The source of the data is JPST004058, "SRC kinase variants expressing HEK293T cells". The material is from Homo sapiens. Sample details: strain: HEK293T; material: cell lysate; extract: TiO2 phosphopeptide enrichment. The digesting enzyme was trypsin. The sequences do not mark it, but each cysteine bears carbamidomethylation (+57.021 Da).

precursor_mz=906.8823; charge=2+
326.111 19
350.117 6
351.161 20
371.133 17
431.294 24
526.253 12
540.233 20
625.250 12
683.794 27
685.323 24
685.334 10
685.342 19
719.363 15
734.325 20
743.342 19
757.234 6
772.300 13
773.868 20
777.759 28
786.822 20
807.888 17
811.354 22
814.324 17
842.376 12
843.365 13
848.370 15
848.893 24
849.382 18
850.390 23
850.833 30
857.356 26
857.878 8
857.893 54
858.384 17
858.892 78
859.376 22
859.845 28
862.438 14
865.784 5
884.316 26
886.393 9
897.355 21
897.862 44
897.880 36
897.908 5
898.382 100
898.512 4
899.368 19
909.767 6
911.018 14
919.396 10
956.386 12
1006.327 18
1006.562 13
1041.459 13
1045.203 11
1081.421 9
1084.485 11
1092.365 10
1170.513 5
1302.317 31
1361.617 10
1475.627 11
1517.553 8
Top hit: ESEPAEEVKQEADS(ph)GK, very likely, 90%
Molecular formula: C70H114N19O35P
Theoretical neutral mass: 1811.7462 Da
Explained intensity: 24%
Backbone bonds with an ion: 5 of 15
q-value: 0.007
Taxon: Homo sapiens
Residues whose order the peaks leave open: S2-E3, P4-E6, V8-D13, S14-K16
Assigned peaks:
m/z 371.133: y3
m/z 526.253: PAEEV internal
m/z 625.250: b6-18
m/z 685.334: y13-98^2+
m/z 734.325: y13^2+
m/z 772.300: b7
m/z 842.376: y15^2+
m/z 857.893: precursor-98^2+
m/z 897.880: precursor-18^2+
m/z 898.382: precursor-17^2+
m/z 1041.459: y9
m/z 1170.513: y10